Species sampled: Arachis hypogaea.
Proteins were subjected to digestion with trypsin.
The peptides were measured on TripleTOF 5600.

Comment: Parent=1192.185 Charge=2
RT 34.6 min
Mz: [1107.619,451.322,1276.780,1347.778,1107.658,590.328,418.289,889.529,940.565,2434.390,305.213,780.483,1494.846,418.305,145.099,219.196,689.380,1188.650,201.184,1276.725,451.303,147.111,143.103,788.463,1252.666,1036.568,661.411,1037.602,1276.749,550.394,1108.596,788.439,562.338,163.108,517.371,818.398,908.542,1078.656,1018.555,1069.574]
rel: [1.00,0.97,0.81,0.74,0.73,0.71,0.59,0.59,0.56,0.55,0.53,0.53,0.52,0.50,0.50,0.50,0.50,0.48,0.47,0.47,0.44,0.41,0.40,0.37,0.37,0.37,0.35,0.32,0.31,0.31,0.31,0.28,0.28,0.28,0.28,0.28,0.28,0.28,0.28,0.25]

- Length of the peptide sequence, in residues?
  Residue count: 17.

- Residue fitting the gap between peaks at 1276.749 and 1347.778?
  A residue mass of 71.037, that of alanine (A), matches the observed gap of 71.029.

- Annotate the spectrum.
  305.213 whole tag | 451.322 y1 | 550.394 y2 | 562.338 a3 | 590.328 b3 | 661.411 y3-H2O | 780.483 y4 | 788.463 b5 | 889.529 b6 | 908.542 y5 | 1018.555 b7-H2O | 1036.568 b7 | 1078.656 y7 | 1107.619 b8 | 1276.749 y9 | 1347.778 y10 | 1494.846 y11

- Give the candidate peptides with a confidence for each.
  [iTRAQ8plex]-PGMVVTFAPTGLQTEVK[iTRAQ8plex]
Confidence in the match: very strong, 99%

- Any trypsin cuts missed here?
  None.

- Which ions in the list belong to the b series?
  b3, b5, b6, b7 and b8.

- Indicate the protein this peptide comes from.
  Elongation factor 1-alpha (Ahy_B03g067861, A0A445A7X4), residues 262 to 278 (shared; other genes: 2).